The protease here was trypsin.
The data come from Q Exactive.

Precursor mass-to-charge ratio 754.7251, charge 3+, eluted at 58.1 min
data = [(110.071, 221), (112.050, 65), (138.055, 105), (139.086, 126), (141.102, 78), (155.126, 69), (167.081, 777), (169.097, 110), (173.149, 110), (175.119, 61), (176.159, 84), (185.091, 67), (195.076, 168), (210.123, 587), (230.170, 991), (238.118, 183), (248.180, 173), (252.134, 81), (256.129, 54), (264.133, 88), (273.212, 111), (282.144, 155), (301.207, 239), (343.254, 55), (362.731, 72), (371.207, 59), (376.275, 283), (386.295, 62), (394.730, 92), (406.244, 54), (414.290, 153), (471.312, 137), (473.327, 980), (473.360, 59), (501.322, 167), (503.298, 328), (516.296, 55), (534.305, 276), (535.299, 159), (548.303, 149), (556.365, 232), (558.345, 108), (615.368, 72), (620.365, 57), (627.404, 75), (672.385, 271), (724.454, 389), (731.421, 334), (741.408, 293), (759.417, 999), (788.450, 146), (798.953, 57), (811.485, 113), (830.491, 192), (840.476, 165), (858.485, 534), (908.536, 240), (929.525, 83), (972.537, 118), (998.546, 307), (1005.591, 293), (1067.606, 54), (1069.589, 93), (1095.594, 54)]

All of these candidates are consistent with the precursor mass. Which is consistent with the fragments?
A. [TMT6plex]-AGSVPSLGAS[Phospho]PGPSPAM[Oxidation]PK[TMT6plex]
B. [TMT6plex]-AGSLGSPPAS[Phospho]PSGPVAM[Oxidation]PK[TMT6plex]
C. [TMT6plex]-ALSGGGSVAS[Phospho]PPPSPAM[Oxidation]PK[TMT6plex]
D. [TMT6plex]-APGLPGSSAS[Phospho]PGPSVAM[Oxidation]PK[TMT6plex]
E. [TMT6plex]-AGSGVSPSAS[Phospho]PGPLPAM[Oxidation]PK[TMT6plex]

[TMT6plex]-ALSGGGSVAS[Phospho]PPPSPAM[Oxidation]PK[TMT6plex], candidate C. Matching b and y ions: 7 for A, 7 for B, 17 for C, 5 for D and 6 for E.

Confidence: 99%
Fragment matches: 141.102 internal PA-CO; 167.081 internal PS-H2O; 169.097 internal PA; 185.091 internal PS; 230.170 whole tag; 238.118 internal SPA-H2O; 256.129 internal SPA; 264.133 internal PPS-H2O; 273.212 a1+; 282.144 internal PPS; 301.207 b1+; 362.731 y5-CH4SO++; 376.275 y1+; 386.295 a2+; 394.730 y5++; 414.290 b2+; 473.327 y2+; 501.322 b3+; 503.298 y8-CH4SO++; 535.299 y8++; 556.365 y3-CH4SO+; 558.345 b4+; 615.368 b5+; 620.365 y3+; 627.404 y4-CH4SO+; 672.385 b6+; 724.454 y5-CH4SO+; 731.421 a7+; 741.408 b7-H2O+; 759.417 b7+; 788.450 y5+; 811.485 y6-CH4SO+; 830.491 a8+; 840.476 b8-H2O+; 858.485 b8+; 908.536 y7-CH4SO+; 929.525 b9+; 972.537 y7+; 998.546 b10-H3PO4+; 1005.591 y8-CH4SO+; 1069.589 y8+; 1095.594 b11-H3PO4+